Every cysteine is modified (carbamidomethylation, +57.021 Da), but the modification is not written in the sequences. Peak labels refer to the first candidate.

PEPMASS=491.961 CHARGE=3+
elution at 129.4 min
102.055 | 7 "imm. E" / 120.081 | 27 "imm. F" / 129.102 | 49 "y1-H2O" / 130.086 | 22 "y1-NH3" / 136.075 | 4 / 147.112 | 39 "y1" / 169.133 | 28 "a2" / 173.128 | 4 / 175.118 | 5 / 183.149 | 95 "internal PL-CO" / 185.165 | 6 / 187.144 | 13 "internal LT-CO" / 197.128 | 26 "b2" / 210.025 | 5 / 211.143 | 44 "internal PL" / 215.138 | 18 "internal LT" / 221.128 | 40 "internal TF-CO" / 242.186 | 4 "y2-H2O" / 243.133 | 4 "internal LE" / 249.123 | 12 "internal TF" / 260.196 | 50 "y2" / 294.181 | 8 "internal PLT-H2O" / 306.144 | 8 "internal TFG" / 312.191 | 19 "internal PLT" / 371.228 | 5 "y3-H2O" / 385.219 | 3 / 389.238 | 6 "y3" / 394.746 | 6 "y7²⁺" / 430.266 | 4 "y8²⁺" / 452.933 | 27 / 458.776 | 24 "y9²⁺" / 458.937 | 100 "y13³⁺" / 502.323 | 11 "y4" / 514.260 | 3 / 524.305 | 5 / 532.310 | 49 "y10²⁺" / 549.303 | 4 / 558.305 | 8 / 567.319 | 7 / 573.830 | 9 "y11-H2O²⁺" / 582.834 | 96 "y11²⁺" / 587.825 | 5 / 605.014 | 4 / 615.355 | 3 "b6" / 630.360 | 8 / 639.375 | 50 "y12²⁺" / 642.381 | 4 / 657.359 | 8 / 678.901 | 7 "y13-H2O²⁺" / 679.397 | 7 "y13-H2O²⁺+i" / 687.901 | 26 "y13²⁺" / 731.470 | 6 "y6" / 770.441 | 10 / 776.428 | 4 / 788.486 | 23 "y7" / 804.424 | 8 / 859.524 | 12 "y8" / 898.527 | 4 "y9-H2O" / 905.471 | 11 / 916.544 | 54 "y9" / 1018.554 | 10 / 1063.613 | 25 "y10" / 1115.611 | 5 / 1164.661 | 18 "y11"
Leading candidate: VPLTFGAGTKLELK (firm)
Theoretical neutral mass: 1472.8603 Da | Explained intensity: 87% | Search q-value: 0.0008 | Stretches of unproven order: T9-K10

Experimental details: The study covers Homo sapiens and Mus musculus. Enzymatic digestion was performed using trypsin. Instrument: Q Exactive.